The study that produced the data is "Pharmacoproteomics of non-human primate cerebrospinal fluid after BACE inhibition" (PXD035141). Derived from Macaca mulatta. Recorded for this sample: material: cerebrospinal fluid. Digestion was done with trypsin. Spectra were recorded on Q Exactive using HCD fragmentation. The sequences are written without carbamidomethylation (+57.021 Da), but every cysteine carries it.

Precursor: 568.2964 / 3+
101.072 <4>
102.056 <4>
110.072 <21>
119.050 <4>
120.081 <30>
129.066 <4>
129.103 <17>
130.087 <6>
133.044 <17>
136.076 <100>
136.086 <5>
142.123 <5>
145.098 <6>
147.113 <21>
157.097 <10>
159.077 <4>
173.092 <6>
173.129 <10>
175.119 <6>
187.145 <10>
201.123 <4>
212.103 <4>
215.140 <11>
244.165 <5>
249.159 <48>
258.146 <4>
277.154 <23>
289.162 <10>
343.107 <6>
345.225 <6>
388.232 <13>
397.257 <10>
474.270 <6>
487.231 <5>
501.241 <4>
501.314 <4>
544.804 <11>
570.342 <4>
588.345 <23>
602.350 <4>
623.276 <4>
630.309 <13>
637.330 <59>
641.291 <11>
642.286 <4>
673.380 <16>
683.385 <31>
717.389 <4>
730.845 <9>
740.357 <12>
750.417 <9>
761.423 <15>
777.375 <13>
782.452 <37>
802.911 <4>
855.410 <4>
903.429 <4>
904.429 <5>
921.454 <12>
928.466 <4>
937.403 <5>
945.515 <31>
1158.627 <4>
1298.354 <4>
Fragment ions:
147.113,y1 +K
397.257,y3 +HL
683.385,y6 +NTA
782.452,y7 +V
945.515,y8 +Y
1158.627,y10 +NV
157.097,b2 +VG
258.146,b3 +T
130.087,y1-17
641.291,b7-18
740.357,b8-18
903.429,b9-18
129.103,a2
102.056,immonium E
110.072,immonium H
136.076,immonium Y
Match: VGTASENVYVNTAHLK - very strong
Formula: C74H119N21O25; Monoisotopic mass: 1701.8686 Da; Mass error: -0.7 ppm; Bonds covered: 8 of 15